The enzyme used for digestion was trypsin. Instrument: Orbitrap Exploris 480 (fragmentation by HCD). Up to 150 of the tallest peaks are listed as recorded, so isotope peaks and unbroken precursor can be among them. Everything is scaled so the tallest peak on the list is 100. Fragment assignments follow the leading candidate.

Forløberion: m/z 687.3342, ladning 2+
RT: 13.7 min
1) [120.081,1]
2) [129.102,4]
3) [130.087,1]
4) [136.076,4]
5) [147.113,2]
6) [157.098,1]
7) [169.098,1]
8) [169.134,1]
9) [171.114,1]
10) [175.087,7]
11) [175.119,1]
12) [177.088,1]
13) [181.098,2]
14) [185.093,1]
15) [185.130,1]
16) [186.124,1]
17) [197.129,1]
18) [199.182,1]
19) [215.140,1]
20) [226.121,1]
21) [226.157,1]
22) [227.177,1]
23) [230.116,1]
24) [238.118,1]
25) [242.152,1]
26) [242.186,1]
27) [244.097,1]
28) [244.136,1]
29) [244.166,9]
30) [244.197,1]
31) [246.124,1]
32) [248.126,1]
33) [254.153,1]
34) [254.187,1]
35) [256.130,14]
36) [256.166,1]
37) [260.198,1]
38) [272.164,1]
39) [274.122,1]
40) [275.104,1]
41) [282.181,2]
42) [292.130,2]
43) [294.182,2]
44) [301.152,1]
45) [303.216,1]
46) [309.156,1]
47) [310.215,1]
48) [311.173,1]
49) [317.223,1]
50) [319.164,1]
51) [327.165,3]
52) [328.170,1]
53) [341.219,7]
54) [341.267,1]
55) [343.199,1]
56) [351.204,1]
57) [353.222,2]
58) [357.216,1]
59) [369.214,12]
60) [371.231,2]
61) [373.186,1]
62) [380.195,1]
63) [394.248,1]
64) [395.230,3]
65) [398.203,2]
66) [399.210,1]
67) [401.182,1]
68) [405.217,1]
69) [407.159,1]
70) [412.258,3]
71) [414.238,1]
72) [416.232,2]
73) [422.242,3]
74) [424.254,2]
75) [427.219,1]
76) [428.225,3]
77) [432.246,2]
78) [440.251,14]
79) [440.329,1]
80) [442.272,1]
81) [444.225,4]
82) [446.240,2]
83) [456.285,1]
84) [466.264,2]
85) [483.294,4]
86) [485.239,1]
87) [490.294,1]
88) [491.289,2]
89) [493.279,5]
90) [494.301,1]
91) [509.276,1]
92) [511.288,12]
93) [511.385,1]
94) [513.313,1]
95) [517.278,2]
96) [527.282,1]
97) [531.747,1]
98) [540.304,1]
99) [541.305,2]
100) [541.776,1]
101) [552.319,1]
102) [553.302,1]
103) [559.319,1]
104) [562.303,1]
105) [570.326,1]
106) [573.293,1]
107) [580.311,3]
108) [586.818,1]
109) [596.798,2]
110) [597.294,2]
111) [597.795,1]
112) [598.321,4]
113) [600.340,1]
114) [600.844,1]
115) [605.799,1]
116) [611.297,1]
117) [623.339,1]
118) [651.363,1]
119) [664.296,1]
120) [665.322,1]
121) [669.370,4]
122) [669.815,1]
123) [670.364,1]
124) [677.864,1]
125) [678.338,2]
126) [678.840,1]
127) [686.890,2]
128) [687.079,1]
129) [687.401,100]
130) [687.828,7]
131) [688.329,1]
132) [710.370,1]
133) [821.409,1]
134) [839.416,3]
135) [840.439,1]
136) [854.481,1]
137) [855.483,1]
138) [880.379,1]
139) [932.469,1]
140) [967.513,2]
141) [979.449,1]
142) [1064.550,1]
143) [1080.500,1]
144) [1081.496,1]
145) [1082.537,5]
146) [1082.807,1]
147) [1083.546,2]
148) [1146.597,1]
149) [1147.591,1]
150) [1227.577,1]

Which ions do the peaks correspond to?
{"147.113": "y(1)", "294.182": "y(2)", "395.230": "y(3)", "494.301": "y(4)", "623.339": "y(5)", "710.370": "y(6)", "839.416": "y(7)", "967.513": "y(8)", "1082.537": "y(9)", "541.776": "y(9)^2", "605.799": "y(10)^2", "292.130": "b(2)", "407.159": "b(3)", "664.296": "b(5)", "880.379": "b(7)", "979.449": "b(8)", "1080.500": "b(9)", "1227.577": "b(10)", "129.102": "y(1)-H2O", "130.087": "y(1)-NH3", "821.409": "y(7)-H2O", "596.798": "y(10)-H2O^2", "597.294": "y(10)-NH3^2", "274.122": "b(2)-H2O", "275.104": "b(2)-NH3", "531.747": "b(9)-H2O^2", "678.338": "precursor-H2O^2", "120.081": "immonium F", "136.076": "immonium Y", "597.795": "y(10)-NH3^2 M+1", "678.840": "precursor-H2O^2 M+1", "1081.496": "b(9) M+1", "1083.546": "y(9) M+1"}

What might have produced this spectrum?
1. YQDKESEVTFK - 0.99

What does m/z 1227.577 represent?
The signal at m/z 1227.577 is annotated b(10): the first 10 residues (YQDKESEVTF), charge 1+.

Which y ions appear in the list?
y1, y2, y3, y4, y5, y6, y7, y8, y9 and y10.